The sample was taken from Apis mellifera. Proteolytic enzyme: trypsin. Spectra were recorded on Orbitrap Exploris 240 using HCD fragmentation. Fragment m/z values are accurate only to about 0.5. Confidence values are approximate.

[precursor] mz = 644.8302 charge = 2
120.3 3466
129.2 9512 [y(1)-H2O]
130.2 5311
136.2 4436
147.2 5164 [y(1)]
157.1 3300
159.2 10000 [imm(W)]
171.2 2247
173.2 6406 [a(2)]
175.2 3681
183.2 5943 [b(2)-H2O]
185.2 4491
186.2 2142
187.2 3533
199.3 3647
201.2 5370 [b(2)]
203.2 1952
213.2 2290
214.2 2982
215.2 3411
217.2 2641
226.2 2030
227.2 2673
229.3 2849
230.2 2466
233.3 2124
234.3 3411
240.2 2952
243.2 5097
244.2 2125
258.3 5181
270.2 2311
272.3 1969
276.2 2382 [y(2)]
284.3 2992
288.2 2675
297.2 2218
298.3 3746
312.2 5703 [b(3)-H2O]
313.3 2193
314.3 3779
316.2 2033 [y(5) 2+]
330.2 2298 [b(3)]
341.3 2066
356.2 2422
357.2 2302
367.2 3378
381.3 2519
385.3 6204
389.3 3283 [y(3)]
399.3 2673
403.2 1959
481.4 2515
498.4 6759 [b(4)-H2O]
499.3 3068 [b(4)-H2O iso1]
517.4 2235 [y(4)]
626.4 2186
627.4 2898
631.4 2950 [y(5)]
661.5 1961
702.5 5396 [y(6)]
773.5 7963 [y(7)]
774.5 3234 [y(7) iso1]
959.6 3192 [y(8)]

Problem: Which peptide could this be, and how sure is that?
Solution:
- LSEWAANQIEK, firm

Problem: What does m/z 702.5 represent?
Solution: m/z 702.5 = y(6); the last 6 residues (ANQIEK), charge 1+.

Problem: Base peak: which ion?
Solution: It is imm(W) at m/z 159.2: the immonium ion of tryptophan.

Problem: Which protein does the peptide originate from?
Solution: ER membrane protein complex subunit 2 (411882, A0A7M7H509), residues 254 to 264.

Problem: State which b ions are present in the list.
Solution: b2 and b3.